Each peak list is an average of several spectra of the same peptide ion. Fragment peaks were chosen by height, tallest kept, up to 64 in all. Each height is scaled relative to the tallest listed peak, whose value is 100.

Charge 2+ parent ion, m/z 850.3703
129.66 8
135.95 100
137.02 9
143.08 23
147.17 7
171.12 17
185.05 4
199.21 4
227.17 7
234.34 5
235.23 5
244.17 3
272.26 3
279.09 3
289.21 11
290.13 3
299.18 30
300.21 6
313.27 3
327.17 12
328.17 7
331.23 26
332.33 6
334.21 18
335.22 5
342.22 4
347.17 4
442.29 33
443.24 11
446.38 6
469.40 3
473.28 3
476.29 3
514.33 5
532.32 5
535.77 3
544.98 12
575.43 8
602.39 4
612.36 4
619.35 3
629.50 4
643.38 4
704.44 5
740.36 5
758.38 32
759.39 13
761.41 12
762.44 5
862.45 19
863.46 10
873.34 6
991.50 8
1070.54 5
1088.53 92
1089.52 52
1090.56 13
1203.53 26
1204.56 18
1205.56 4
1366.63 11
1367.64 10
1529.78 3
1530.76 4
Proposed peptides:
- AVYYDPETGEEDPSK: secure, 99%
Mods: none
Chemical formula: C74H106N16O30
Calculated monoisotopic mass: 1698.7261 Da
Matched peaks:
147.17 → y(1) +K
234.34 → y(2) +S
331.23 → y(3) +P
446.38 → y(4) +D
575.43 → y(5) +E
704.44 → y(6) +E
761.41 → y(7) +G
862.45 → y(8) +T
991.50 → y(9) +E
1088.53 → y(10) +P
544.98 → y(10)++
1203.53 → y(11) +D
602.39 → y(11)++
1366.63 → y(12) +Y
1529.78 → y(13) +Y
171.12 → b(2) +AV
334.21 → b(3) +Y
612.36 → b(5) +YD
313.27 → y(3)-H2O
1070.54 → y(10)-H2O
535.77 → y(10)-H2O++
143.08 → a(2)
469.40 → a(4)
135.95 → imm. Y
762.44 → y(7) isotope
863.46 → y(8) isotope
1089.52 → y(10) isotope
1204.56 → y(11) isotope
1367.64 → y(12) isotope

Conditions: The sample was prepared from Zea mays. Precursors were fragmented using HCD. Fragment m/z values are accurate only to about 0.5.